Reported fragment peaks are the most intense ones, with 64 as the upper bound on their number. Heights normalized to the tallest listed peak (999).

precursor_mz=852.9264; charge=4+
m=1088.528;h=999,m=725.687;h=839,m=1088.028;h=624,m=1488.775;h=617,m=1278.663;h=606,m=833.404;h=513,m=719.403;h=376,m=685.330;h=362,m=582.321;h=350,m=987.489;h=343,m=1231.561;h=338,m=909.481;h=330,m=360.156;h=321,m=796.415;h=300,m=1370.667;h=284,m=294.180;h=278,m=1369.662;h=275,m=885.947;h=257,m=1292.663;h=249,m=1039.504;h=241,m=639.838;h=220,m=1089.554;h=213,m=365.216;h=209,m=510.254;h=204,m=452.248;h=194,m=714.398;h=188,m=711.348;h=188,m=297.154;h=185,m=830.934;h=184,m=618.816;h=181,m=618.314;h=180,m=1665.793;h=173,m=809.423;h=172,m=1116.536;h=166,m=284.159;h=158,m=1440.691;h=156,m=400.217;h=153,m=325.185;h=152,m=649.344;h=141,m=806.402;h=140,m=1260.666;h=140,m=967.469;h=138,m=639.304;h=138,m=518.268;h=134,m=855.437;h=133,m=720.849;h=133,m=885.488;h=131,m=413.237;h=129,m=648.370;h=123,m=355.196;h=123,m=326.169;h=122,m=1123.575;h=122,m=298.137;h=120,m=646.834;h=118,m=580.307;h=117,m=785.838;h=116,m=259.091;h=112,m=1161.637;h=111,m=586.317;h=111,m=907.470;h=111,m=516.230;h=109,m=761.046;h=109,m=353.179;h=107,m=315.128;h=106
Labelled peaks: int. SPV (284.159), int. PPV (294.180), int. PQA (297.154), b3-H2O (298.137), int. PVAS (355.196), int. APPV (365.216), int. PPVAS (452.248), int. PPVSE (510.254), b5 (516.230), y4 (518.268), y12++ (685.330), y13++ (720.849), y20+++ (725.687), y31++++ (806.402), y15++ (833.404), y7 (855.437), b10 (967.469), y19++ (1039.504), y20++ (1088.028), y20++ 13C (1088.528), y12 (1369.662), y12 13C (1370.667), y13 (1440.691), y15 (1665.793)
Assignment: VSEEAPPVASPVAPPVSEPQAPAQSMSHIQQSR, probability 0.90
Elemental formula: C146H234N42O50S
Monoisotopic mass: 3407.6780 Da
Precursor mass error: -0.4 ppm
Backbone bonds with an ion: 10 of 32
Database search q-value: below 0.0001
Source protein: GRB10 interacting GYF protein 2 (GIGYF2, A0A671Z0I3)
Residues: 404-436
Measured neutral mass: 3407.676 Da
Order taken from the database: V1-S2, E3-A5, P6-S10, P11-A13, P15-E18, P19-Q20, P22-M26, S27-I29, Q30-R33

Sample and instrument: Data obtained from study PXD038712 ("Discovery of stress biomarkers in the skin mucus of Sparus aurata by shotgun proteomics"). Taxon: Sparus aurata. Conditions of this sample: material: skin mucus; treatment: hypoxia. The sample was digested using trypsin. Instrument used: Q Exactive.